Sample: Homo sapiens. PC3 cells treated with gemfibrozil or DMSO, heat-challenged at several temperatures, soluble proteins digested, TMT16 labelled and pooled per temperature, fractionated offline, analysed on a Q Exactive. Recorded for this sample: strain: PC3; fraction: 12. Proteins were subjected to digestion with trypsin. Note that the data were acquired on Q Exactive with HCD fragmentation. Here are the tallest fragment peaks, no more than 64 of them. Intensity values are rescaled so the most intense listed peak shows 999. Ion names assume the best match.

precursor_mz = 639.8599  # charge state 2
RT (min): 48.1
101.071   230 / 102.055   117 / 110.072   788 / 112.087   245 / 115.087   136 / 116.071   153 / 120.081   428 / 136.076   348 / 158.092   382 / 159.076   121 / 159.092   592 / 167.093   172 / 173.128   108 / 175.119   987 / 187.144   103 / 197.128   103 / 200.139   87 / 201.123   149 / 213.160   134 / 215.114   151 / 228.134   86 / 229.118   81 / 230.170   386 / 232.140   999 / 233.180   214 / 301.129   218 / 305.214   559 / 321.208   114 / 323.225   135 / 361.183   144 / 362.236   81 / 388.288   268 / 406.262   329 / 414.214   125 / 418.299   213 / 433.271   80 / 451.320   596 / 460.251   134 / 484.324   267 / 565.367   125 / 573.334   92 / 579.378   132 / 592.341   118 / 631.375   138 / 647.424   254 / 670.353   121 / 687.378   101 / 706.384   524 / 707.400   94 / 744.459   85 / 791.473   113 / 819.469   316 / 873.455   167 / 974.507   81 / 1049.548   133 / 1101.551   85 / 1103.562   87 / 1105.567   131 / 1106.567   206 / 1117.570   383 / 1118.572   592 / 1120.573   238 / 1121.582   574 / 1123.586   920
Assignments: [(175.119, "y_1 +R"), (232.140, "y_2 +G"), (361.183, "y_3 +E"), (460.251, "y_4 +V"), (573.334, "y_5 +L"), (687.378, "y_6 +N"), (873.455, "y_7 +W"), (406.262, "b_1 +[+304.2071]-T"), (592.341, "b_2 +W"), (706.384, "b_3 +N"), (819.469, "b_4 +L"), (158.092, "y_1-17"), (215.114, "y_2-17"), (670.353, "y_6-17"), (791.473, "a_4"), (414.214, "int WNL"), (102.055, "imm E"), (112.087, "imm R-17"), (159.092, "imm W"), (305.214, "tag ion")]
Suggested sequence: [+304.2071]-TWNLVEGR
Confidence: 0.99
Competing matches: none
Mods: a TMTpro tag on the N-terminus
Mass error: -0.0 ppm
Intensity explained: 39%
Cleavages seen: 7 of 7
Protein: p21-activated protein kinase-interacting protein 1 (PAK1IP1, Q9NWT1)
Organism: Homo sapiens